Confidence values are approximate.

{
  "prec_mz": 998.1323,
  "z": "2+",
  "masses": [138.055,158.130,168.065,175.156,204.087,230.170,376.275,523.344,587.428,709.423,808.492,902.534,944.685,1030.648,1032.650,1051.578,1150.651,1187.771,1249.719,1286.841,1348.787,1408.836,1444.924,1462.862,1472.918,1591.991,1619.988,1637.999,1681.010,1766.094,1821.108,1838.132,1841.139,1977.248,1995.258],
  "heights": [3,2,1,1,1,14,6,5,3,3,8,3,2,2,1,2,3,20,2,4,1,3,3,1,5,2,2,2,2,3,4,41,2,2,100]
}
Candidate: (+229.16)-K(+229.16)K(+229.16)GADVWFK(+229.16)
Match probability: 0.99
Other candidates: none
Modifications: a TMT 6/10/11-plex tag on the N-terminus, a TMT 6/10/11-plex tag on K1, a TMT 6/10/11-plex tag on K2 and a TMT 6/10/11-plex tag on K9
Elemental formula: C84[13C]16H159N17[15N]4O20
Precursor mass error: +0.6 ppm
Explained intensity: 70%
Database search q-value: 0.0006
Peak assignments: y1 (376.275), y2 (523.344), y3 (709.423), y4 (808.492), y7 (1051.578), y8 (1408.836), b1 (587.428), b2 (944.685), b5 (1187.771), b6 (1286.841), b7 (1472.918), b8 (1619.988), a7 (1444.924), a8 (1591.991), p (1995.258), tag ion (230.170)

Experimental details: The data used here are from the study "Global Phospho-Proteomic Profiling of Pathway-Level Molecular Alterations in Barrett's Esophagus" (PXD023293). organism=Homo sapiens. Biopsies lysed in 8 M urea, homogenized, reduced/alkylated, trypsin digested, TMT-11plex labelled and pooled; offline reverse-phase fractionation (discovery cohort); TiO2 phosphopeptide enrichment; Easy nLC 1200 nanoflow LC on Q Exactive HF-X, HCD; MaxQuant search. Sample details: material: esophageal biopsy; multiplexed: Barrett's esophagus, paired adjacent normal and non-Barrett's control biopsies. Proteolysis was carried out with trypsin. Measured on Q Exactive HF-X. Note that fragments of known charge are reported as if singly charged.